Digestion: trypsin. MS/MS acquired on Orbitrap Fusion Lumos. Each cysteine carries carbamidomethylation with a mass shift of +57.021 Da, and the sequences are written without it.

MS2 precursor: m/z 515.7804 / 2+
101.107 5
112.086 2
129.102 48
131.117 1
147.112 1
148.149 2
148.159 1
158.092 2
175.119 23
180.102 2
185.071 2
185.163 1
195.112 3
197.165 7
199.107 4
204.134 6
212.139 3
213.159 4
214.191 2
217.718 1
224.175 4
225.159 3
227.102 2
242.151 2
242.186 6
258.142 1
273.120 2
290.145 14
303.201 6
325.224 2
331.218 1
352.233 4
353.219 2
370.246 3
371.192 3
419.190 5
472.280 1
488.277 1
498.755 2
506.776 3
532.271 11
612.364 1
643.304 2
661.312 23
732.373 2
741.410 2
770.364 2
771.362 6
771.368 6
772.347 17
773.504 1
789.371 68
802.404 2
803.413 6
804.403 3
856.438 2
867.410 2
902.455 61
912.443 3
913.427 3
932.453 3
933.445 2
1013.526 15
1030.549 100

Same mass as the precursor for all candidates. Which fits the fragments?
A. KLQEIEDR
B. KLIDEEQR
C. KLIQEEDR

Candidate A. Matched b and y ions: 12 for A, 5 for B and 9 for C.

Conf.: high
Fragment annotation: 101.107: a1, 112.086: imm R-NH3, 158.092: y1-NH3, 175.119: y1, 214.191: a2, 224.175: b2-H2O, 225.159: b2-NH3, 242.151: int LQ, 242.186: b2, 273.120: y2-NH3, 290.145: y2, 352.233: b3-H2O, 353.219: b3-NH3, 370.246: b3, 371.192: int LQE, 419.190: y3, 506.776: precursor-H2O^2, 532.271: y4, 612.364: b5, 643.304: y5-H2O, 661.312: y5, 741.410: b6, 771.362: y6-H2O, 772.347: y6-NH3, 789.371: y6, 856.438: b7, 902.455: y7, 1030.549: precursor